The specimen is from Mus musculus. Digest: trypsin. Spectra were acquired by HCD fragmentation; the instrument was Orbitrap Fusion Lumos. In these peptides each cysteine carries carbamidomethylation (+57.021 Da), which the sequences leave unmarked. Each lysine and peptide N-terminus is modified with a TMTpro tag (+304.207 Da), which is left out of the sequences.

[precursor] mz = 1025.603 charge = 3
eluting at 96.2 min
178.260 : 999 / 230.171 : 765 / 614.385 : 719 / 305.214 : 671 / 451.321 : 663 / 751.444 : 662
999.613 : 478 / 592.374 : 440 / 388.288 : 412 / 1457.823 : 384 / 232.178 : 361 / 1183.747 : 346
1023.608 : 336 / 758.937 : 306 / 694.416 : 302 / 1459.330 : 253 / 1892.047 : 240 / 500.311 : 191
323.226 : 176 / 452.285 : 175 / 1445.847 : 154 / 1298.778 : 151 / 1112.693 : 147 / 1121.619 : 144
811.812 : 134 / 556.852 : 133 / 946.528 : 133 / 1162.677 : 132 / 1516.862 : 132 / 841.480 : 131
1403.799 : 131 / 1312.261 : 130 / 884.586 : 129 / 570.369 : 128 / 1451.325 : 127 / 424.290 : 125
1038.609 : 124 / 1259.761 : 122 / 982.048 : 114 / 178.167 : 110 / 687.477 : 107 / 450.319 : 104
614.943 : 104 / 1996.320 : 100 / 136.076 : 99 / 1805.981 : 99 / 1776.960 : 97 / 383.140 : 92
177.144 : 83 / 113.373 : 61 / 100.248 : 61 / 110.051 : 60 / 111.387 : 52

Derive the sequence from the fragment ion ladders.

The precursor has m/z 1025.603 and charge 3+, which gives a neutral mass of 3073.787 Da.

y ions, from the C-terminus, starting at water plus a proton (19.018):
y1 451.321: +432.303 = K(+304.21)
y2 614.385: +163.064 = Y
y3 751.444: +137.059 = H
y4 1183.747: +432.303 = K(+304.21)
y5 1298.778: +115.031 = D
y6 1445.847: +147.069 = F
Difference between MH+ and the last y ion: 1628.95 = an unread stretch

b series, N-terminal end first, starting from the mass of a proton (1.007):
b1 452.285: +451.278 = F with the terminal +304.21
b2 884.586: +432.301 = K(+304.21)
b3 999.613: +115.027 = D
b4 1112.693: +113.080 = L/I
b5 1259.761: +147.068 = F
b7 1516.862: +257.101 = possibly A + W, or C(+57.02) + P, or E + Q (order not shown)
b ion 1892.047: +375.185 = an unread stretch

b 1516.862 plus y 1445.847 differs from the neutral mass plus two protons by 113.09 = L/I

From these steps alone: FKDLF[257.101 Da]LFDKHYK. L stands for leucine or isoleucine, which have the same mass.

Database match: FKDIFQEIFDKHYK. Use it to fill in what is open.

- QE: calculated 257.101, observed 257.101
Total: 3073.775 Da calculated, 3073.787 Da from the precursor.

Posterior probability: 0.99
Fragment assignments: 136.076 is Imm-Y, 305.214 is whole tag, 424.290 is a1, 451.321 is y1, 452.285 is b1, 500.311 is b3++, 556.852 is b4++, 570.369 is internal KH, 592.374 is y4++, 614.385 is y2, 694.416 is b6++, 751.444 is y3, 758.937 is b7++, 884.586 is b2, 946.528 is b10++, 982.048 is y10++, 999.613 is b3, 1112.693 is b4, 1162.677 is b11++, 1183.747 is y4, 1259.761 is b5, 1298.778 is y5, 1312.261 is y13++, 1445.847 is y6, 1516.862 is b7, 1892.047 is b10